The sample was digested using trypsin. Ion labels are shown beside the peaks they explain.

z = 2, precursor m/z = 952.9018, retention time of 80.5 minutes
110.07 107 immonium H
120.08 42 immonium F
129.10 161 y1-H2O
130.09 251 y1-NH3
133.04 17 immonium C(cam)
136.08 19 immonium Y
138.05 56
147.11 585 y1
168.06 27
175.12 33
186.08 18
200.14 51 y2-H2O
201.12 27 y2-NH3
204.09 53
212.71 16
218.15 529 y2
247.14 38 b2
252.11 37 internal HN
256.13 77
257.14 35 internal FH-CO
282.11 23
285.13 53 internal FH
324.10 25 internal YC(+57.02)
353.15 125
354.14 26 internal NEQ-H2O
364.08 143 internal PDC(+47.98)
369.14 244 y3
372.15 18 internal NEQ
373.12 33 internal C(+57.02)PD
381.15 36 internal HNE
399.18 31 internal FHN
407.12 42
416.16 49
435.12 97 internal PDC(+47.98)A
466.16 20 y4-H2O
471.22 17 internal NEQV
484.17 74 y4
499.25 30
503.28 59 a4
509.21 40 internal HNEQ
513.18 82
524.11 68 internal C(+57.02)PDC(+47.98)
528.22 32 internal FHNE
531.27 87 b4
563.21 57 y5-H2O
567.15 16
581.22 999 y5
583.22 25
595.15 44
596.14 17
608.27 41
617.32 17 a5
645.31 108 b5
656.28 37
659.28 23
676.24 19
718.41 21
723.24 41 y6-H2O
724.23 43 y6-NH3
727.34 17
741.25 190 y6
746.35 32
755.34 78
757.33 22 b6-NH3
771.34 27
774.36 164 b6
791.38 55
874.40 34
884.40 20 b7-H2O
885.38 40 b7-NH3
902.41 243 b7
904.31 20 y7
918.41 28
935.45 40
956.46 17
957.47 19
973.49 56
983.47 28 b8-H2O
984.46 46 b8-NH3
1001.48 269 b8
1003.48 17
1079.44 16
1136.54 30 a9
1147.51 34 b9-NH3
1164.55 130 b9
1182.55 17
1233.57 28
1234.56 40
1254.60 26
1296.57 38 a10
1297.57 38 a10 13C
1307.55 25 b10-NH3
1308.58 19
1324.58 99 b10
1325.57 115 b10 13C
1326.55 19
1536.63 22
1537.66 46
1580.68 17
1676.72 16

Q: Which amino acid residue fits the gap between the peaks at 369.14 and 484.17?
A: Measured gap 115.03 versus residue mass 115.03: a match to aspartate (D).

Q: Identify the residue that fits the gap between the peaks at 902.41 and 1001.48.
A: The gap amounts to 99.07; the matching residue is valine (V) at residue mass 99.07.

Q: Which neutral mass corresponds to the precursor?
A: 1903.789 Da, i.e. (m/z − 1.00728) × 2.

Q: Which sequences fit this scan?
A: FVFHNEQVYC(+57.02)PDC(+47.98)AK
Estimated confidence: 0.90

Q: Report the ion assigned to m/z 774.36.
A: The ion at m/z 774.36 is b6, corresponding to the first 6 residues (FVFHNE), charge 1+.

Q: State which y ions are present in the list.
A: y1, y2, y3, y4, y5, y6 and y7.

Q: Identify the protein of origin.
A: Four and a half LIM domains protein 1 (Fhl1, P97447), residues 264 to 278.